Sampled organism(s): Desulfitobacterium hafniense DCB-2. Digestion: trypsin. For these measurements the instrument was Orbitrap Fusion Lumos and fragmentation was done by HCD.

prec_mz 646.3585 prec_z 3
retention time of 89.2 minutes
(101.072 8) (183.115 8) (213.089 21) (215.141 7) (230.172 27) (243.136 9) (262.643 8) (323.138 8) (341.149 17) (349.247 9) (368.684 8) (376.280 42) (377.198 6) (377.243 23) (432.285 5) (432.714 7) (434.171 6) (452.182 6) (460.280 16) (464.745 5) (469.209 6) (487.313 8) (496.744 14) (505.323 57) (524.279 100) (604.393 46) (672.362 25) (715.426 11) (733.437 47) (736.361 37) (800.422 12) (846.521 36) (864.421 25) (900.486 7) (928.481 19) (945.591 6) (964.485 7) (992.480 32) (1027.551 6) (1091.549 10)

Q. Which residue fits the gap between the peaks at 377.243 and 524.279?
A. Gap of 147.036 observed, consistent with residue mass 147.035 for methionine (M) with oxidation.

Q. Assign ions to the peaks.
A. 376.280 = y1 +K[+229.1629]; 505.323 = y2 +E; 604.393 = y3 +V; 733.437 = y4 +E; 846.521 = y5 +I; 945.591 = y6 +V; 377.243 = b1 +[+229.1629]-F; 524.279 = b2 +M[+15.9949]; 736.361 = b4 +PD; 864.421 = b5 +Q; 992.480 = b6 +Q; 1091.549 = b7 +V; 487.313 = y2-H2O; 715.426 = y4-H2O; 460.280 = b2-CH4SO; 672.362 = b4-CH4SO; 800.422 = b5-CH4SO; 928.481 = b6-CH4SO; 1027.551 = b7-CH4SO; 349.247 = a1; 964.485 = a6; 213.089 = int(PD); 215.141 = int(IE-CO); 243.136 = int(IE); 341.149 = int(PDQ); 469.209 = int(PDQQ); 101.072 = imm(Q); 230.172 = intact tag

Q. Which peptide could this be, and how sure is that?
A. [+229.1629]-FM[+15.9949]PDQQVIEVEK[+229.1629] - firm, 99%

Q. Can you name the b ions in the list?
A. b1, b2, b4, b5, b6 and b7.

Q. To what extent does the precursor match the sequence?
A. Calculated m/z 646.3533 implies an error of +8.0 ppm.

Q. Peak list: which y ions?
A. y1, y2, y3, y4, y5 and y6.

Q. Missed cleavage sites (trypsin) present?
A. None were missed.